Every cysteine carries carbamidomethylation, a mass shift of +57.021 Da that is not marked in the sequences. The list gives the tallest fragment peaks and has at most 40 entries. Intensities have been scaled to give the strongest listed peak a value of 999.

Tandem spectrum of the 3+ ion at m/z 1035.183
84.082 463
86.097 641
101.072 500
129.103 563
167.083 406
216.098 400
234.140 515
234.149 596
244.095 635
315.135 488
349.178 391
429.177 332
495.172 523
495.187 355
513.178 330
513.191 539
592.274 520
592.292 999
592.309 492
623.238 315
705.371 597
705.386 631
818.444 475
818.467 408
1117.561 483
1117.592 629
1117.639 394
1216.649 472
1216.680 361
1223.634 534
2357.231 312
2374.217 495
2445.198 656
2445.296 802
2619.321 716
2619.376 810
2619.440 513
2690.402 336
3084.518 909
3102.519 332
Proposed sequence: QDANTQAQQVDTMITNKVDALILGSVDSK - 90%
PTMs: none
Formula: C129H219N37O49S
Monoisotopic mass: 3102.5503 Da
Bonds covered: 11 of 28
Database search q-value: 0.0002
Neutral mass: 3102.527 Da
Order taken from the database: Q1-D2, T5-Q6, A7-K17, D19-L21, G24-V26, S28-K29
Fragment assignments: 592.292: y6, 86.097: Imm-L/I, 244.095: b2, 1117.592: y11, 705.371: y7, 234.149: y2, 129.103: y1-H2O, 513.191: b5-NH3, 1223.634: y23++, 101.072: a1, 315.135: b3, 84.082: Imm-K-NH3, 818.467: y8, 216.098: a2, 349.178: y3, 1216.680: y12, 429.177: b4, 2357.231: y22-H2O

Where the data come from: Origin (species): Streptomyces globisporus. Sample details: material: mycelium; setting: rhizosphere isolate of wild medicinal plants; medium: ISP-4 broth; time: 3 days growth; extract: intracellular proteins, tryptic digest. Cleaved with trypsin. Acquired on TripleTOF 5600.